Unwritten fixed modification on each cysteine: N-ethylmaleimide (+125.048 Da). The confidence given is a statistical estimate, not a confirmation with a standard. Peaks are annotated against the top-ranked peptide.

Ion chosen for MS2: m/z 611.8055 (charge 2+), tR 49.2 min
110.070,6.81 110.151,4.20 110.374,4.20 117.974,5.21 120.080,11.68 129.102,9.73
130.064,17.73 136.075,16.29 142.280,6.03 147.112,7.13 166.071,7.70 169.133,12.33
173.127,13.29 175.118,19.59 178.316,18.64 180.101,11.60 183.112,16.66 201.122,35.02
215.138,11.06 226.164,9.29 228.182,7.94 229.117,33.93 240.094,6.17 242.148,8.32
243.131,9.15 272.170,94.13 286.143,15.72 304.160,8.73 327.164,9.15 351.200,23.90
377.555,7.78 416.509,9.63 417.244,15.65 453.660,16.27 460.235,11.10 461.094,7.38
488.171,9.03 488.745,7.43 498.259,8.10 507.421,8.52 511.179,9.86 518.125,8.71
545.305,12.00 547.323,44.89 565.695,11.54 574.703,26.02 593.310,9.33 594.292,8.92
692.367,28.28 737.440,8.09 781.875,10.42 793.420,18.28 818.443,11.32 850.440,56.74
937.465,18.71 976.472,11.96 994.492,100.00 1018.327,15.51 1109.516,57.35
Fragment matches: 120.08 immonium F, 175.12 y1, 201.12 a2, 215.14 int. LE-CO, 229.12 b2, 242.15 int. QL, 243.13 int. LE, 286.14 b3, 304.16 y2, 417.24 y3, 460.24 y8-H2O^2, 488.75 y9-H2O^2, 545.31 y4, 692.37 y5, 793.42 y6, 850.44 y7, 937.47 y8, 976.47 y9-H2O, 994.49 y9, 1109.52 y10
Best hit: LDGSGTFQLER
Confidence: very strong
Molecular formula: C52H83N15O19; Error: -2.1 ppm; Explained intensity: 48%; Bond coverage: 10 of 10; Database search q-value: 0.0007; Observed mass: 1221.596 Da; Order not fixed by the main ion series: none

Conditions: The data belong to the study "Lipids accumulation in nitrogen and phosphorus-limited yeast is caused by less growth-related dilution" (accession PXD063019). The study's record names Yarrowia lipolytica and Rhodotorula toruloides. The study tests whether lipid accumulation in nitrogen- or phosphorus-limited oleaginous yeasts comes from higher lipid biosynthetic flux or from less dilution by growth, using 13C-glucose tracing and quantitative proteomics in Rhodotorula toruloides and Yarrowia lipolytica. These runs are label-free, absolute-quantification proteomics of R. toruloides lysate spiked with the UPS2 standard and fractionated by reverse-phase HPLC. Experimental condition: strain: IFO0880; material: cells; method: label-free data-dependent acquisition, Orbitrap Fusion Lumos. The proteins underwent trypsin digestion. Dissociation method: HCD.